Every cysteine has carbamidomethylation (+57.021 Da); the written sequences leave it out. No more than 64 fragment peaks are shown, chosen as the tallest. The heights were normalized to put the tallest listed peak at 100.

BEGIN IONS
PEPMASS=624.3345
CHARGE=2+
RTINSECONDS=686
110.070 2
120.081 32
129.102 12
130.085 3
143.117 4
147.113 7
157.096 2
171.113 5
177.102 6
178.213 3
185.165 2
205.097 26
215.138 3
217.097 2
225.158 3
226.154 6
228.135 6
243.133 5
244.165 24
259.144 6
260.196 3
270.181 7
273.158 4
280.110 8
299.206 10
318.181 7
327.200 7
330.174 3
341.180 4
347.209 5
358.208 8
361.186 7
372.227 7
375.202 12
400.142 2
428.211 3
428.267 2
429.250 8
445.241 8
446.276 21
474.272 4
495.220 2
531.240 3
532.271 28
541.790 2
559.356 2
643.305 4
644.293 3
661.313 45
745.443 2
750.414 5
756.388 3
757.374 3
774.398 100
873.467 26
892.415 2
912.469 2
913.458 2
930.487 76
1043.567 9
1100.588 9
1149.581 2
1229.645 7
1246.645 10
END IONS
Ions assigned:
- 147.113: y1 +K
- 244.165: y2 +P
- 358.208: y3 +N
- 445.241: y4 +S
- 532.271: y5 +S
- 661.313: y6 +E
- 774.398: y7 +L
- 873.467: y8 +V
- 930.487: y9 +G
- 1043.567: y10 +L
- 1100.588: y11 +G
- 205.097: b2 +FG
- 318.181: b3 +L
- 375.202: b4 +G
- 474.272: b5 +V
- 129.102: y1-H2O
- 130.085: y1-NH3
- 226.154: y2-H2O
- 341.180: y3-NH3
- 428.211: y4-NH3
- 643.305: y6-H2O
- 644.293: y6-NH3
- 756.388: y7-H2O
- 757.374: y7-NH3
- 912.469: y9-H2O
- 913.458: y9-NH3
- 541.790: y11-H2O++
- 177.102: a2
- 347.209: a4
- 446.276: a5
- 143.117: internal-GL-CO
- 157.096: internal-GV
- 171.113: internal-GL
- 215.138: internal-LE-CO
- 228.135: internal-GLG
- 243.133: internal-LE
- 270.181: internal-LGV
- 327.200: internal-GLGV
- 120.081: immonium F
Peptide call: FGLGVLESSNPK
Conf.: firm, 99%
Lower-ranked matches: none close
Modifications: none
Chemical formula: C56H90N14O18
Mass error: -1.0 ppm
Residues whose order the peaks leave open: none

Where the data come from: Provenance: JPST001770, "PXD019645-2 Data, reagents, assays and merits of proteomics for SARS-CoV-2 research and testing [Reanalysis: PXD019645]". The proteins were cleaved with trypsin. The instrument used was Orbitrap Fusion Lumos.